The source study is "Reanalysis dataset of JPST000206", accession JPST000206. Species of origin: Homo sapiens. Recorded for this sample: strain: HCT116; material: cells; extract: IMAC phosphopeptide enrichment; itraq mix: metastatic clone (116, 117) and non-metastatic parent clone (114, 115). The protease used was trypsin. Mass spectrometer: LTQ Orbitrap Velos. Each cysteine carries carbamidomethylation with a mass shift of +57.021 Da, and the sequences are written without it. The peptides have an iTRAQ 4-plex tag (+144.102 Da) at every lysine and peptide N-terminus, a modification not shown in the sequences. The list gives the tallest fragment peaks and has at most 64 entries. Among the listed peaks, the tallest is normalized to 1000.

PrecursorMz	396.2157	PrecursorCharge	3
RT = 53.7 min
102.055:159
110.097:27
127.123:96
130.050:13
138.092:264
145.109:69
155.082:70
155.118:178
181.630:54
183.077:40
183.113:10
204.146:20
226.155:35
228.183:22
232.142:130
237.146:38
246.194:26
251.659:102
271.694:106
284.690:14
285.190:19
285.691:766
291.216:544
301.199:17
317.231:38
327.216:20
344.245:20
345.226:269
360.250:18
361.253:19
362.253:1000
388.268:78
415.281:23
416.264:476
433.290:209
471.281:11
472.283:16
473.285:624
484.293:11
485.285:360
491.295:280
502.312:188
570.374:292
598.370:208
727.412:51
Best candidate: SLAS[Phospho]IEAK 99%
Modifications: phosphorylation on S4
Formula: C43[13C]6H88N11[15N]2O18P
Error: +0.2 ppm
Protein: Protein ITPRID2 (ITPRID2, P28290)
Measured neutral mass: 1185.625 Da
Order not fixed by the main ion series: S4-I5
Annotation: imm(E) = 102.055; intact tag = 145.109; y2(2+) = 181.630; a1 = 204.146; b1 = 232.142; y3-H2O(2+) = 237.146; y1 = 291.216; a2 = 317.231; b2-H2O = 327.216; y2-H2O = 344.245; b2 = 345.226; y2 = 362.253; a3 = 388.268; b3 = 416.264; y3-H2O = 473.285; b4-H3PO4 = 485.285; y3 = 491.295; b5-H3PO4 = 598.370; b6-H3PO4 = 727.412